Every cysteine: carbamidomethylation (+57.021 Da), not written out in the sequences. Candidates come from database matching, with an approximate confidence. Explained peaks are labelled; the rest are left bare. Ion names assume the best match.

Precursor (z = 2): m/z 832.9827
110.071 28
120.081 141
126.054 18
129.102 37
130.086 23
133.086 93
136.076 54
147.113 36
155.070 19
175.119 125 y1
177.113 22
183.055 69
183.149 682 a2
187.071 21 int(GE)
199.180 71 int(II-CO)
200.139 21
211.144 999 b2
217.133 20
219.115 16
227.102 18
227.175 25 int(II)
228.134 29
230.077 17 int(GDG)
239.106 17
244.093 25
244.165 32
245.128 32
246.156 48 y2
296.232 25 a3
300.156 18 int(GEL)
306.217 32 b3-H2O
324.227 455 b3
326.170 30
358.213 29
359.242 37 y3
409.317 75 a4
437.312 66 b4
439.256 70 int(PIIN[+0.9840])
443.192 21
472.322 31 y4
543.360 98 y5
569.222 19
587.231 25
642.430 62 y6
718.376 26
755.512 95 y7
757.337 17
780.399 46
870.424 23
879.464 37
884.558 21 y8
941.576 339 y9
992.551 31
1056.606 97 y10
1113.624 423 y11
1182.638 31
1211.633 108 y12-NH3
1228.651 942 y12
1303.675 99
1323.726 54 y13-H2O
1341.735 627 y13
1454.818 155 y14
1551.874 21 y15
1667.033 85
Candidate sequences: {"LPIIN[+0.9840]GDGELVALIAR": 0.99}
Calculated monoisotopic mass: 1663.9509 Da | Error: -0.0 ppm | Bonds covered: 15 of 15 | From protein: Inosine-5'-monophosphate dehydrogenase (LOC118263464, A0A2H1UZU7) | Protein positions: 203-218 | Neutral mass: 1663.951 Da | Stretches of unproven order: none

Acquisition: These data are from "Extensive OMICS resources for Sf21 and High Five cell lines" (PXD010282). Organisms in this study: Spodoptera frugiperda and Trichoplusia ni. Recorded for this sample: strain: Sf21; material: cells; extract: tryptic peptides, high pH reversed-phase prefractionated; method: MaxQuant Andromeda peak list, HCD FTMS. The proteins were cleaved with trypsin. The peak lists were processed by MaxQuant, which moves fragments of known charge to their 1+ m/z.